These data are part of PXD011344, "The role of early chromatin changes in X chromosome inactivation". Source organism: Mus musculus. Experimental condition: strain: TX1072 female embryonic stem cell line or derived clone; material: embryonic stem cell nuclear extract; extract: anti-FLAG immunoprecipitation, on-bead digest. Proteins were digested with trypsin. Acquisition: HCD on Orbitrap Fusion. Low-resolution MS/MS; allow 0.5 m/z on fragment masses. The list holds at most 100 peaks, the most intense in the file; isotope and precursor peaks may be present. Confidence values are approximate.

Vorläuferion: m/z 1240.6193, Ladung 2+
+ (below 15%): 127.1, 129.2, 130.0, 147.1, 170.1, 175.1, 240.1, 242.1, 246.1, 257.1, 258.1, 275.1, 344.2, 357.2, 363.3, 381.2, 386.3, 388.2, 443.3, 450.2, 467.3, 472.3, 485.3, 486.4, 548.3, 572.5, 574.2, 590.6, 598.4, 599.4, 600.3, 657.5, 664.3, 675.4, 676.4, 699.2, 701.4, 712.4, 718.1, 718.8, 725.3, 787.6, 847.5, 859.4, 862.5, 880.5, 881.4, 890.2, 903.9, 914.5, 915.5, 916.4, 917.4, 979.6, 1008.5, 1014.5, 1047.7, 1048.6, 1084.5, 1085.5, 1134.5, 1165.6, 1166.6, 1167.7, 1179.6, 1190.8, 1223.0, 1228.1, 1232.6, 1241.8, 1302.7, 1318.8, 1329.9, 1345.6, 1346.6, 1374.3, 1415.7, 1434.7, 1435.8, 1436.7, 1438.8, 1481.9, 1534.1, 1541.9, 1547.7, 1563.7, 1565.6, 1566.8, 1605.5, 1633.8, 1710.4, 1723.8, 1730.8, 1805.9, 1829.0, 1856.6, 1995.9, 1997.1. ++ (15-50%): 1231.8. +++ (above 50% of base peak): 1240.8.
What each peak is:
* 147.1 = y1 +K
* 275.1 = y2 +Q
* 388.2 = y3 +I
* 574.2 = y4 +W
* 675.4 = y5 +T
* 1134.5 = y9
* 914.5 = y16^2+
* 1995.9 = y18 +PA
* 258.1 = b2 +KE
* 386.3 = b3 +Q
* 485.3 = b4 +V
* 1346.6 = b13
* 1805.9 = b17
* 129.2 = y1-H2O
* 257.1 = y2-H2O
* 657.5 = y5-H2O
* 240.1 = b2-H2O
* 467.3 = b4-H2O
* 1318.8 = a13
* 1231.8 = parent-H2O^2+
* 1232.6 = parent-NH3^2+
* 486.4 = b4 isotope
* 676.4 = y5 isotope
* 1997.1 = y18 isotope
Possible sequences:
* KEQVPAGHSQGQVWTGDTWIQK (confidence 99%)
PTMs: none
Precursor error: -0.2 ppm
Share of listed intensity explained: 19%
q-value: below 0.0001
Protein match: Inactive tyrosine-protein kinase PRAG1 (Prag1, Q571I4)
Observed mass: 2479.224 Da
Order taken from the database: K1-E2, P5-A6, G7-V13, W14-D17